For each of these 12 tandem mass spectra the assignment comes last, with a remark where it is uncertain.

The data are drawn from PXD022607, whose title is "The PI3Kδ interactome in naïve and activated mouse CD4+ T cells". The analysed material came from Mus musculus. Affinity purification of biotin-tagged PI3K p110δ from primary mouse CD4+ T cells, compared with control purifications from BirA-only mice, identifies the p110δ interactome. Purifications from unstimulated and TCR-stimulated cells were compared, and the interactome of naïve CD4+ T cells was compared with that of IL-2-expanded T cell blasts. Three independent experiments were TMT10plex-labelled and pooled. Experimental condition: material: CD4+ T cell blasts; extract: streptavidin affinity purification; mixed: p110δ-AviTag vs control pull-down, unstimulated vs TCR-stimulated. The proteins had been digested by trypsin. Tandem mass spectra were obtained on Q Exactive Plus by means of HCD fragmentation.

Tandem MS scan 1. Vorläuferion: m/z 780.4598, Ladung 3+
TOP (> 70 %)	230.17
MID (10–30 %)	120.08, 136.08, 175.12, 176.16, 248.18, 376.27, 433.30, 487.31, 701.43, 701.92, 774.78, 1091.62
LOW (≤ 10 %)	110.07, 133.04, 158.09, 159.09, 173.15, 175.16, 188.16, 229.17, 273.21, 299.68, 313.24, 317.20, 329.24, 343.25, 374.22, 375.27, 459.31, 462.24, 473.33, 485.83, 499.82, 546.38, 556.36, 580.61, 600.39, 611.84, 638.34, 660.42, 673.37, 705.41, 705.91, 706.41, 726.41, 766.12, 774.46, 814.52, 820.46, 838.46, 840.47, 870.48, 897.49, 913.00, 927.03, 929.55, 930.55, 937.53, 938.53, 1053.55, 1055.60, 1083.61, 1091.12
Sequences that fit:
- (tmt)-SGILTLDK(tmt)DYNNIGK(tmt) picked at isotope +1, very strong, 98%
Calculated monoisotopic mass: 2337.3512 Da
Share of listed intensity explained: 49%
Protein's organism: Mus musculus
Explained peaks: 136.08 [immonium Y], 230.17 [whole tag], 317.20 [b1], 374.22 [b2], 376.27 [y1], 433.30 [y2], 459.31 [a3], 487.31 [b3], 546.38 [y3], 600.39 [b4], 660.42 [y4], 705.41 [y8²⁺], 705.91 [y8²⁺+i], 706.41 [y8²⁺+2i], 774.46 [y5], 814.52 [b6], 929.55 [b7], 930.55 [b7+i], 937.53 [y6], 938.53 [y6+i]

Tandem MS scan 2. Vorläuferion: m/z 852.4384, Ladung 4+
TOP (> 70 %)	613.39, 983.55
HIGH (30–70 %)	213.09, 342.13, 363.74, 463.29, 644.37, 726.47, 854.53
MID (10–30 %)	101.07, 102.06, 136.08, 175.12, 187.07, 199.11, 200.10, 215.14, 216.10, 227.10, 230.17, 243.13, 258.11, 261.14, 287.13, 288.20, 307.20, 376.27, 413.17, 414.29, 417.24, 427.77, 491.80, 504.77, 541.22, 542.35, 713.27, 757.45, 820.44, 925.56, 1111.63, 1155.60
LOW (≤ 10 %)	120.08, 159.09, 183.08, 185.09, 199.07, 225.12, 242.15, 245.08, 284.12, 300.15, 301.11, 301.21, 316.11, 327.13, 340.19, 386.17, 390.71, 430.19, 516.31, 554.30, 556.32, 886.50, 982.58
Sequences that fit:
- (tmt)-ALQALQAGELESQAAPDEAQGDPELGAVELR picked at isotope +1, very strong, 98%
Calculated monoisotopic mass: 3404.7262 Da
Share of listed intensity explained: 78%
Protein's organism: Mus musculus
Explained peaks: 101.07 [immonium Q], 102.06 [immonium E], 175.12 [y1], 185.09 [int. PD-CO], 187.07 [int. GE], 199.11 [int. PE-CO], 200.10 [int. QA], 213.09 [int. PD], 215.14 [int. EL-CO], 216.10 [int. SQ], 225.12 [int. EL-H2O], 227.10 [int. PE], 230.17 [whole tag], 242.15 [int. LQ], 243.13 [int. EL], 245.08 [int. DE], 258.11 [int. AGE], 284.12 [int. APD], 287.13 [int. SQA], 288.20 [y2], 300.15 [int. GEL], 301.11 [int. QGD], 301.21 [b1], 316.11 [int. DEA], 340.19 [int. PEL], 342.13 [int. PDE], 386.17 [int. QAGE], 413.17 [int. APDE], 414.29 [b2], 417.24 [y3], 516.31 [y4], 541.22 [int. PDEAQ], 542.35 [b3], 613.39 [b4], 644.37 [y6], 726.47 [b5], 757.45 [y7], 854.53 [b6], 886.50 [y8], 925.56 [b7], 982.58 [b8], 983.55 [y9], 1111.63 [b9], 1155.60 [y11]

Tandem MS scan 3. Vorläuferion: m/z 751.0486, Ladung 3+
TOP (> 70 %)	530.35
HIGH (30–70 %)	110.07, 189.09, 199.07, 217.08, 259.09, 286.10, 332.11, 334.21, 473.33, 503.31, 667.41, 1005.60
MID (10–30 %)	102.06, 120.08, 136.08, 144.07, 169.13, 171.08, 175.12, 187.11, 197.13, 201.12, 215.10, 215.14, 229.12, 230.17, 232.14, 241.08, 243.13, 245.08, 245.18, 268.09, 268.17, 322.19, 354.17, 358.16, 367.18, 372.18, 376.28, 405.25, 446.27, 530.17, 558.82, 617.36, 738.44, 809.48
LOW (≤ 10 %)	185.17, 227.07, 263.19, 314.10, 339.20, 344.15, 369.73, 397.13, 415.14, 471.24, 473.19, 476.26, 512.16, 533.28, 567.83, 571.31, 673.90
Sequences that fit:
- DTSEDVEELVEPVAAHGPK(tmt), very strong, 99%
Calculated monoisotopic mass: 2250.1219 Da
Share of listed intensity explained: 84%
Explained peaks: 102.06 [immonium E], 110.07 [immonium H], 169.13 [int. PV-CO], 187.11 [int. DV-CO], 189.09 [a2], 197.13 [int. PV], 199.07 [b2-H2O], 201.12 [int. VE-CO], 215.10 [int. DV], 215.14 [int. EL-CO], 217.08 [b2], 227.07 [int. ED-H2O], 229.12 [int. VE], 230.17 [whole tag], 241.08 [int. EE-H2O], 243.13 [int. EL], 245.08 [int. ED], 259.09 [int. EE], 268.17 [int. PVA], 286.10 [b3-H2O], 314.10 [int. SED-H2O], 332.11 [int. SED], 334.21 [y4²⁺], 339.20 [int. PVAA], 344.15 [int. EDV], 354.17 [int. EEL-H2O], 358.16 [int. VEE], 369.73 [y5²⁺], 372.18 [int. EEL], 376.28 [y1], 405.25 [y6²⁺], 415.14 [b4-H2O], 471.24 [int. VEEL], 473.19 [int. EDVE], 473.33 [y2], 476.26 [int. PVAAH], 503.31 [y8²⁺], 530.17 [b5-H2O], 530.35 [y3], 533.28 [int. PVAAHG], 558.82 [y9-H2O²⁺], 567.83 [y9²⁺], 617.36 [y10²⁺], 667.41 [y4], 673.90 [y11²⁺], 738.44 [y5], 809.48 [y6], 1005.60 [y8]

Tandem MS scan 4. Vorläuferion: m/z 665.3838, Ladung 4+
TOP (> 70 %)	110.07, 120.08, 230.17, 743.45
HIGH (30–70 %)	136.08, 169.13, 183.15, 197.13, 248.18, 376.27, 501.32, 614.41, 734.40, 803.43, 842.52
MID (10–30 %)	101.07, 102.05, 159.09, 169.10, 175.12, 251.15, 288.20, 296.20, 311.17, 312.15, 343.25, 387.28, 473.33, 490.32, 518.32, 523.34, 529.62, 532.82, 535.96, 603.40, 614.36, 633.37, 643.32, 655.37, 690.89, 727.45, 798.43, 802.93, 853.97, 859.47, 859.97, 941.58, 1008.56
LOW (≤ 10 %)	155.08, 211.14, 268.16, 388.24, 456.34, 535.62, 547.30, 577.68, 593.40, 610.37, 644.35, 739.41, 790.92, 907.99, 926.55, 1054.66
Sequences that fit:
- (tmt)-TGLIEVVLHSDTIANIQLNK(tmt), carrying a sodium ion in place of a proton (+21.982 Da) at an undetermined site, strong, 90%
Explained peaks: 101.07 [immonium Q], 102.05 [immonium E], 110.07 [immonium H], 230.17 [whole tag], 376.27 [y1], 388.24 [b2], 473.33 [a3], 490.32 [y2], 501.32 [b3], 535.62 [y12³⁺], 535.96 [y12³⁺+i], 603.40 [y3], 614.41 [b4], 690.89 [y10²⁺], 734.40 [y11²⁺], 743.45 [b5], 802.93 [y12²⁺], 803.43 [y12²⁺+i], 842.52 [b6], 859.47 [y13²⁺], 859.97 [y13²⁺+i], 907.99 [b15²⁺], 941.58 [b7], 1054.66 [b8]

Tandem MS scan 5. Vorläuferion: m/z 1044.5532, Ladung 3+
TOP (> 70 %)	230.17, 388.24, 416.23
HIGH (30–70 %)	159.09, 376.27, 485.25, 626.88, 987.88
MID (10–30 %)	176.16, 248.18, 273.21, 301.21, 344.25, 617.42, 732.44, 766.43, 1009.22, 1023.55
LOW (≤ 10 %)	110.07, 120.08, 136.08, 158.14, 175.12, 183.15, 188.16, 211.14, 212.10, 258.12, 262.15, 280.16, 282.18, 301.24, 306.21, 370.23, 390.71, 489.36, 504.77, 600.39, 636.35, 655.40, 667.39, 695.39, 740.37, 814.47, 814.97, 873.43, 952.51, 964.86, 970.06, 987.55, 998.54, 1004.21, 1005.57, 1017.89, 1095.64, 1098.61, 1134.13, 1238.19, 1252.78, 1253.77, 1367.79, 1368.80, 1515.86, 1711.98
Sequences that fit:
- (tmt)-ADC(cam)P(ox)IAWANLM(ox)LFDYK(tmt)DQLK(tmt), weak, 45%
- (tmt)-ADC(cam)PIAW(ox)ANLM(ox)LFDYK(tmt)DQLK(tmt), very weak, 15%
- (tmt)-ADC(cam)P(ox)IAW(ox)ANLMLFDYK(tmt)DQLK(tmt), very weak, 10%
- none of these, very weak, 30%
The site of the modification is ambiguous.
Explained peaks (best match): 120.08 [immonium F], 136.08 [immonium Y], 159.09 [immonium W], 230.17 [whole tag], 258.12 [int. AW], 273.21 [a1], 301.21 [b1], 376.27 [y1], 388.24 [a2], 416.23 [b2], 489.36 [y2], 600.39 [y3-NH3], 617.42 [y3], 626.88 [y6²⁺], 636.35 [int. DYK(tmt)], 732.44 [y4], 814.47 [y9²⁺], 814.97 [y9²⁺+i], 873.43 [b6], 1367.79 [y7], 1368.80 [y7+i]

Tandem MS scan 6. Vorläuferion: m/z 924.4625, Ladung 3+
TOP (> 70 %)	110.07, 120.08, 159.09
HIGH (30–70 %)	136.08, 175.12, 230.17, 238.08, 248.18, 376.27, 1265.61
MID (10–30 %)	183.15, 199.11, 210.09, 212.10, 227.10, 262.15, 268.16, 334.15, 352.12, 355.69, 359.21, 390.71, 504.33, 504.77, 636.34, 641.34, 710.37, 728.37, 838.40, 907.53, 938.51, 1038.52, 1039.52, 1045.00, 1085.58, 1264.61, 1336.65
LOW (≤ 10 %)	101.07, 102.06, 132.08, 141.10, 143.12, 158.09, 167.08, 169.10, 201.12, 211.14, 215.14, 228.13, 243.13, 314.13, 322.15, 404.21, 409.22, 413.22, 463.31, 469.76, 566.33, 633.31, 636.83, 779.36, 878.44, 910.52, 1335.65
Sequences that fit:
- (tmt)-EPGQSPIFWYAPESLSDNIFSR picked at isotope +2, very strong, 99%
Calculated monoisotopic mass: 2768.3649 Da
Share of listed intensity explained: 62%
Protein's organism: Mus musculus
Explained peaks: 101.07 [immonium Q], 102.06 [immonium E], 120.08 [immonium F], 136.08 [immonium Y], 141.10 [int. AP-CO], 158.09 [y1-NH3], 159.09 [immonium W], 169.10 [int. AP], 175.12 [y1], 183.15 [int. PI-CO], 199.11 [int. PE-CO], 201.12 [int. SL], 211.14 [int. PI], 227.10 [int. PE], 228.13 [int. NI], 230.17 [whole tag], 262.15 [y2], 314.13 [int. PES], 334.15 [int. FW], 359.21 [b1], 409.22 [y3], 636.34 [y5], 641.34 [b4], 710.37 [b5-H2O], 728.37 [b5], 838.40 [y7], 910.52 [a7], 938.51 [b7], 1038.52 [y9], 1039.52 [y9+i], 1085.58 [b8], 1264.61 [y11], 1265.61 [y11+i], 1335.65 [y12], 1336.65 [y12+i]

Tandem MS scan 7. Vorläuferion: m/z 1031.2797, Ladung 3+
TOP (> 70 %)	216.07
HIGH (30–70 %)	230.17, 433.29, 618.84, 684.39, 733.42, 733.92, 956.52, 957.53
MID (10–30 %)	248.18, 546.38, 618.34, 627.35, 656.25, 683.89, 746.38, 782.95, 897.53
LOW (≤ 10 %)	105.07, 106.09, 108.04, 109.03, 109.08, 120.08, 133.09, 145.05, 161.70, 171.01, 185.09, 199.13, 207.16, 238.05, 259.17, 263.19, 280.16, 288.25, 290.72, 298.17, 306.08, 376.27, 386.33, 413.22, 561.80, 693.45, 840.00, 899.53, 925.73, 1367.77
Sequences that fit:
- (tmt)-DNVTSPLPSLLVVIAAIFIGFFLGK(tmt) picked at isotope +2, strong, 90%
Calculated monoisotopic mass: 3088.8346 Da
Share of listed intensity explained: 29%
Protein's organism: Mus musculus
Explained peaks: 120.08 [immonium F], 230.17 [whole tag], 376.27 [y1], 433.29 [y2], 546.38 [y3], 693.45 [y4], 746.38 [b5], 897.53 [y6], 956.52 [b7], 957.53 [b7+i]

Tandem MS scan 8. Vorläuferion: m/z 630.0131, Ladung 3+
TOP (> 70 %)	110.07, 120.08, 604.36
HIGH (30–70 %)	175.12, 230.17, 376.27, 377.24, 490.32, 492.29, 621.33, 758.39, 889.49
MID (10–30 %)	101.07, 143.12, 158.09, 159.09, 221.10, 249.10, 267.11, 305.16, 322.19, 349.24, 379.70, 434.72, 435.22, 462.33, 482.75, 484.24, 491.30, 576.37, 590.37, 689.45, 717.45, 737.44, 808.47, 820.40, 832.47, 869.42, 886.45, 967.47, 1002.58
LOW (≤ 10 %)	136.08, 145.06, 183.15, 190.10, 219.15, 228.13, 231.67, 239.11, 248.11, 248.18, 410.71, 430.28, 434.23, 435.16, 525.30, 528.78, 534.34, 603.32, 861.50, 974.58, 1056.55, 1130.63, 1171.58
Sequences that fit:
- (tmt)-FINLN(deam)GLQHEGIFR, very strong, 99%
Calculated monoisotopic mass: 1887.0206 Da
Share of listed intensity explained: 77%
Explained peaks: 101.07 [immonium Q], 110.07 [immonium H], 120.08 [immonium F], 158.09 [y1-NH3], 175.12 [y1], 228.13 [int. IN], 230.17 [whole tag], 239.11 [int. HE-CO], 249.10 [int. HE-H2O], 267.11 [int. HE], 305.16 [y2-NH3], 322.19 [y2], 349.24 [a1], 377.24 [b1], 379.70 [y6²⁺], 434.72 [y7-H2O²⁺], 435.22 [y7-NH3²⁺], 462.33 [a2], 490.32 [b2], 492.29 [y4], 528.78 [y9²⁺], 576.37 [a3], 603.32 [y5-H2O], 604.36 [b3], 621.33 [y5], 689.45 [a4], 717.45 [b4], 758.39 [y6], 832.47 [b5], 861.50 [a6], 869.42 [y7-NH3], 886.45 [y7], 889.49 [b6], 974.58 [a7], 1002.58 [b7], 1056.55 [y9], 1130.63 [b8], 1171.58 [y10]

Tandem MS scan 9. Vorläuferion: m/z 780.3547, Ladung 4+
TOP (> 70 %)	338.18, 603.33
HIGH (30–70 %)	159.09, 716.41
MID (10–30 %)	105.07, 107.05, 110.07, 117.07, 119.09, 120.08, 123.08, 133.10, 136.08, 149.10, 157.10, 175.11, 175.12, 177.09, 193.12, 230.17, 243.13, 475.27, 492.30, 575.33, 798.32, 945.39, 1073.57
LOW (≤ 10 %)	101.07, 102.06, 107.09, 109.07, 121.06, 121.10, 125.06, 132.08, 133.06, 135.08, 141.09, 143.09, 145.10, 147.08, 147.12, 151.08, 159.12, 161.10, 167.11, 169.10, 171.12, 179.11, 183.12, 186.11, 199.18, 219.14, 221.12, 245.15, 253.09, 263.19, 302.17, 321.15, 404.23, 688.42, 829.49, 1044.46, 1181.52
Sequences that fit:
- (tmt)-SSAQLLEDWGM(ox)EDIDHVFSEEDYR picked at isotope +2, moderate, 80%
- (tmt)-SSAQLLEDW(ox)GMEDIDHVFSEEDYR picked at isotope +2, very weak, 20%
The site of the modification is ambiguous.
Protein's organism: Mus musculus
Explained peaks (best match): 101.07 [immonium Q], 102.06 [immonium E], 110.07 [immonium H], 120.08 [immonium F], 136.08 [immonium Y], 159.09 [immonium W], 175.12 [y1], 230.17 [whole tag], 243.13 [int. LE], 253.09 [int. DH], 321.15 [y2-NH3], 338.18 [y2], 404.23 [b2], 475.27 [b3], 575.33 [a4], 603.33 [b4], 688.42 [a5], 716.41 [b5], 798.32 [y6], 829.49 [b6], 945.39 [y7], 1044.46 [y8], 1073.57 [b8], 1181.52 [y9]

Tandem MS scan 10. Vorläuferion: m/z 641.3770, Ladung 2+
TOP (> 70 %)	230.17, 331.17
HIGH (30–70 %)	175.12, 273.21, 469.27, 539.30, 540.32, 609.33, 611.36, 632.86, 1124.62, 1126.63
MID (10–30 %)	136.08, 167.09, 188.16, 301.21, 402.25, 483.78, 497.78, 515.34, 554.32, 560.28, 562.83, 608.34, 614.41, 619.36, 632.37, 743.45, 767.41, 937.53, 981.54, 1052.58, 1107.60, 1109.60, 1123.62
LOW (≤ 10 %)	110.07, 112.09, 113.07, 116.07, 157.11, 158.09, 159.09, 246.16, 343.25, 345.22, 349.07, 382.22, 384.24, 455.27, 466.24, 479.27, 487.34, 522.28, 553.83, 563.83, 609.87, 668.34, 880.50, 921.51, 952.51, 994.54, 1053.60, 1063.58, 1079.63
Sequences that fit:
- (tmt)-ATLVEH(cam)GIR, strong, 90%
Calculated monoisotopic mass: 1280.7404 Da
Share of listed intensity explained: 50%
Protein's organism: Mus musculus
Explained peaks: 110.07 [immonium H], 112.09 [immonium R-NH3], 157.11 [y1-H2O], 158.09 [y1-NH3], 175.12 [y1], 230.17 [whole tag], 273.21 [a1], 301.21 [b1], 345.22 [y3], 384.24 [b2-H2O], 402.25 [b2], 469.27 [b6²⁺], 487.34 [a3], 497.78 [b7²⁺], 515.34 [b3], 522.28 [y4-NH3], 539.30 [y4], 554.32 [b8²⁺], 614.41 [b4], 632.37 [parent-H2O²⁺], 632.86 [parent-NH3²⁺], 668.34 [y5], 743.45 [b5], 767.41 [y6], 880.50 [y7], 937.53 [b6], 981.54 [y8], 994.54 [b7]

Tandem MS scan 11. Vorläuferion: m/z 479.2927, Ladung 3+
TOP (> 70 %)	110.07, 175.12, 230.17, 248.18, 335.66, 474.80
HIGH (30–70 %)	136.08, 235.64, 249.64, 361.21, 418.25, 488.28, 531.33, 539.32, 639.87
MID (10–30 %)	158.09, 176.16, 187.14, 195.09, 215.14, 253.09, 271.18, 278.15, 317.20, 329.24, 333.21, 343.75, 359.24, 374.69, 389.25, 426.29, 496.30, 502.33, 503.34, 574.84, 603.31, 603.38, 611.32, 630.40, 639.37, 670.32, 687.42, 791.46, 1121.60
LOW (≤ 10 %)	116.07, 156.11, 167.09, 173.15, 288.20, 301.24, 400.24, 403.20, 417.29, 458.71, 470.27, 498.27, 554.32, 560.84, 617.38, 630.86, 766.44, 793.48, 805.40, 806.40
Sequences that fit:
- (tmt)-VK(tmt)FN(deam)EALR, very strong, 99%
Calculated monoisotopic mass: 1434.8600 Da
Share of listed intensity explained: 37%
Explained peaks: 158.09 [y1-NH3], 175.12 [y1], 230.17 [whole tag], 235.64 [y4-H2O²⁺], 271.18 [y2-NH3], 288.20 [y2], 301.24 [a1], 329.24 [b1], 343.75 [b2²⁺], 359.24 [y3], 417.29 [b3²⁺], 470.27 [y4-H2O], 474.80 [b4²⁺], 488.28 [y4], 539.32 [b5²⁺], 554.32 [y7²⁺], 574.84 [b6²⁺], 603.31 [y5]

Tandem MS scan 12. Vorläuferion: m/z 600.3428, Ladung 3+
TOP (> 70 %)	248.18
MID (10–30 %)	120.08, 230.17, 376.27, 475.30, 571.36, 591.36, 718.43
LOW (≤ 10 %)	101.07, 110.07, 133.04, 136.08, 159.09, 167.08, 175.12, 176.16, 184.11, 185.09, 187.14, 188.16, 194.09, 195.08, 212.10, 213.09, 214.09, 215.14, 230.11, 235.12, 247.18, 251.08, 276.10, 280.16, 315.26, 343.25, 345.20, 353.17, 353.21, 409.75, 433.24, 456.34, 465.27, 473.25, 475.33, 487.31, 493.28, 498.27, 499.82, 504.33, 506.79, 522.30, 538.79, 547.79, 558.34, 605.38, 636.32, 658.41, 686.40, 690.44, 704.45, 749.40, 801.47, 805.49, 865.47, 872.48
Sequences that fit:
- (tmt)-LLDFM(ox)QTLSQK(tmt) picked at isotope +1, very strong, 99%
Calculated monoisotopic mass: 1797.0112 Da
Share of listed intensity explained: 45%
Protein's organism: Mus musculus
Explained peaks: 101.07 [immonium Q], 120.08 [immonium F], 230.17 [whole tag], 315.26 [a1], 343.25 [b1], 376.27 [y1], 456.34 [b2], 487.31 [y2-NH3], 504.33 [y2], 571.36 [b3], 591.36 [y3], 690.44 [a4], 704.45 [y4], 718.43 [b4], 801.47 [b5-CH4SO], 805.49 [y5], 865.47 [b5]